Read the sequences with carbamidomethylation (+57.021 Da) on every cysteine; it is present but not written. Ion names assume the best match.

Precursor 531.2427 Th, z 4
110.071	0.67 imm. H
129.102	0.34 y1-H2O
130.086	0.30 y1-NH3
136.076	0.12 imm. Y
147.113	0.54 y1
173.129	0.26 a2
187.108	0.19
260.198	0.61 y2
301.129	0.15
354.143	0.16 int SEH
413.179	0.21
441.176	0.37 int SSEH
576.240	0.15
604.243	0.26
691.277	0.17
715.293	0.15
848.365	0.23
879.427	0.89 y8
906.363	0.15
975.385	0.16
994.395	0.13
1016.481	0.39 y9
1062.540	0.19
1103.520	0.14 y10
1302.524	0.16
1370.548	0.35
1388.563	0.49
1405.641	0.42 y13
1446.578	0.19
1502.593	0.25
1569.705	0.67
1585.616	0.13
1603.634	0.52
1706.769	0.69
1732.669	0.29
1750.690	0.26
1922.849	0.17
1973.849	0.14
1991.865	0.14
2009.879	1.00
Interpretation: LSSEHYSSQSHGNSMTELK - 0.90
Modifications: none
Molecular formula: C87H136N26O34S
Precursor mass error: -0.8 ppm
Bonds covered: 6 of 18
Protein match: AF4/FMR2 family member 4 (AFF4, Q9UHB7)
Species: Homo sapiens
Precursor neutral mass: 2120.942 Da
Order taken from the database: L1-Y6, S7-Q9, G12-E17

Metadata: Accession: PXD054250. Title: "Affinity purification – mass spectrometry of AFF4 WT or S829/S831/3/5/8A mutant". The sample was prepared from Homo sapiens. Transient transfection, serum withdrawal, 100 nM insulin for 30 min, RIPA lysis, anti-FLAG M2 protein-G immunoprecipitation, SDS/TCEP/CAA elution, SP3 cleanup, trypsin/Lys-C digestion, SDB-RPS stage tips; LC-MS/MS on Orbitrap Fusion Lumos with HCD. Sample details: strain: HEK293T; material: cells; treatment: insulin; dose: 100 nM; time: 30 min; extract: anti-FLAG immunoprecipitation. Digest: trypsin. Data acquired on Orbitrap Fusion Lumos. The peak lists were processed by MaxQuant, which moves fragments of known charge to their 1+ m/z.